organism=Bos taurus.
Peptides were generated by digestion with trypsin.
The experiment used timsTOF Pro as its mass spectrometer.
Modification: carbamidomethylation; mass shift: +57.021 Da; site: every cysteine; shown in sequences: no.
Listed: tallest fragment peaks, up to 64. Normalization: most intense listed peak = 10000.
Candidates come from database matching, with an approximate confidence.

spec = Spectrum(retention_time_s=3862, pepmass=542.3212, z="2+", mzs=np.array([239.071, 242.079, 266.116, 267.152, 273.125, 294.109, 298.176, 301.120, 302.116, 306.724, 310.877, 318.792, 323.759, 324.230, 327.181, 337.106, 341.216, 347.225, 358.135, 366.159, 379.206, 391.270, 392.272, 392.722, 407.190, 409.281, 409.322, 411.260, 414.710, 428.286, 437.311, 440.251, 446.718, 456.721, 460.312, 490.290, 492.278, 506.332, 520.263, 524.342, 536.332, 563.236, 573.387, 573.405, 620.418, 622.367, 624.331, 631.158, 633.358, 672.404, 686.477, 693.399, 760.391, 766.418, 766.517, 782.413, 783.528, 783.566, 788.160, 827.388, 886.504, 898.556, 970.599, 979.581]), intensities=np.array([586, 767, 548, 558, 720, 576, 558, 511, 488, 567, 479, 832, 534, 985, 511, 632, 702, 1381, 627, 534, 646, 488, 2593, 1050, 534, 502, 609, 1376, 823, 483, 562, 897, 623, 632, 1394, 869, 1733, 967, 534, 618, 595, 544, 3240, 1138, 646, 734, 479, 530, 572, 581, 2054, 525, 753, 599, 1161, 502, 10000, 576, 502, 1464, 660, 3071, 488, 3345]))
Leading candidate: NADPLLISLK - confident, 99%
Modified residues: none
Elemental formula: C49H86N12O15
Calculated mass: 1082.6336 Da
Precursor mass error: -5.3 ppm
From protein: Coronin (CORO1C, A0AAA9SY31)
Observed mass: 1082.628 Da
Order not shown by the fragments: N1-A2, S8-K10
Matched peaks: y3 = 347.225, y4 = 460.312, y5 = 573.405, y6 = 686.477, y7 = 783.528, y7²⁺ = 392.272, y8 = 898.556, b3 = 301.120, b6 = 624.331, y7-NH3 = 766.517, a3 = 273.125, int PLLI = 437.311, int PLLIS = 524.342